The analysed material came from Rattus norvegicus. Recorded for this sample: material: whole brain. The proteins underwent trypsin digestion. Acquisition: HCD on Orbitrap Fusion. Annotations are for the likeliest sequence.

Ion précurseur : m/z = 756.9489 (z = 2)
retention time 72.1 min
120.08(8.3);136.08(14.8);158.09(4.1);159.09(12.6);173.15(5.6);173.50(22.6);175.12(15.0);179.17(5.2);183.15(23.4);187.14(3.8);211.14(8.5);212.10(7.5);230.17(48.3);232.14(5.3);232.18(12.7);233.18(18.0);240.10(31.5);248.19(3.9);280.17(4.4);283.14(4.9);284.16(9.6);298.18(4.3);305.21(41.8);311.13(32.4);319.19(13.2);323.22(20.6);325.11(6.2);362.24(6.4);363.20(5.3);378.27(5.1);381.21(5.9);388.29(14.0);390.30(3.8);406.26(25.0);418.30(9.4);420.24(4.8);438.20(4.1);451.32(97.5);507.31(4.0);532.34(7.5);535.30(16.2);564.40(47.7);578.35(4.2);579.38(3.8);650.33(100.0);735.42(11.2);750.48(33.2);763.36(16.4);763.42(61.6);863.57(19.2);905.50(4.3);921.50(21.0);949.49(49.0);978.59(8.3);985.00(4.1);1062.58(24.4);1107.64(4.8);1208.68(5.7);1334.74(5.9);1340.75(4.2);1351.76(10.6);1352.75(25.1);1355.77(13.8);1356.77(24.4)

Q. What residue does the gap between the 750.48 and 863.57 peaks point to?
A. Here the gap is 113.09, a match for leucine or isoleucine (L/I) with its residue mass of 113.08.

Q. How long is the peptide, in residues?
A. Number of residues: 7.

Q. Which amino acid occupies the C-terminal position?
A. K (lysine).

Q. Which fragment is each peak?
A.
159.09 → imm W
305.21 → cleaved tag
378.27 → a1
406.26 → b1
451.32 → y1
507.31 → a2
535.30 → b2
564.40 → y2
650.33 → b3
735.42 → a4
750.48 → y3
763.42 → b4
863.57 → y4
921.50 → a5
949.49 → b5
978.59 → y5
1062.58 → b6
1107.64 → y6

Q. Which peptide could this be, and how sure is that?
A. [TMTpro]-TEDLWLK[TMTpro] (very strong, 99%)

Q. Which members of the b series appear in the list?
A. b1, b2, b3, b4, b5 and b6.